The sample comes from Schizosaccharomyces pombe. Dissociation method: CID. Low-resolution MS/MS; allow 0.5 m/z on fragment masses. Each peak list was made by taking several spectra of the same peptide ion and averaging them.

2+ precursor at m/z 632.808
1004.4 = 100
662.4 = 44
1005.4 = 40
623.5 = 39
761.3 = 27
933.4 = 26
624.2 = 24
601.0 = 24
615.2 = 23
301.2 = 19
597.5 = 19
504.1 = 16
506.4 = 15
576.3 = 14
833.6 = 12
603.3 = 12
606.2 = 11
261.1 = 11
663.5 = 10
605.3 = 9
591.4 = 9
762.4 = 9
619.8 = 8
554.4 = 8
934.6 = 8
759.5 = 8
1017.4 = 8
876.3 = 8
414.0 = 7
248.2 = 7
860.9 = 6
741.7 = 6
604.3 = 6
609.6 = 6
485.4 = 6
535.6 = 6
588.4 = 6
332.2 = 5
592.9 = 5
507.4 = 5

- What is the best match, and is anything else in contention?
  LM[Oxidation]AGDVGVEETK [firm, 99%]

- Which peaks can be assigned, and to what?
  y2	248.2
y4	506.4
y5	605.3
y6	662.4
y7	761.3
y8	876.3
y9	933.4
y10	1004.4
y11^2+	576.3
b2	261.1
b3	332.2
b5	504.1
b6	603.3
b8	759.5
b10	1017.4
y5-17	588.4
prec-18^2+	623.5
y4 isotope	507.4
b6 isotope	604.3
y6 isotope	663.5
y7 isotope	762.4
y9 isotope	934.6
y10 isotope	1005.4

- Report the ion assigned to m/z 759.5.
  For m/z 759.5, the assignment is b8: the first 8 residues (LMAGDVGV), charge 1+.

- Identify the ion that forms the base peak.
  That peak, m/z 1004.4, is y10: the last 10 residues (AGDVGVEETK), charge 1+.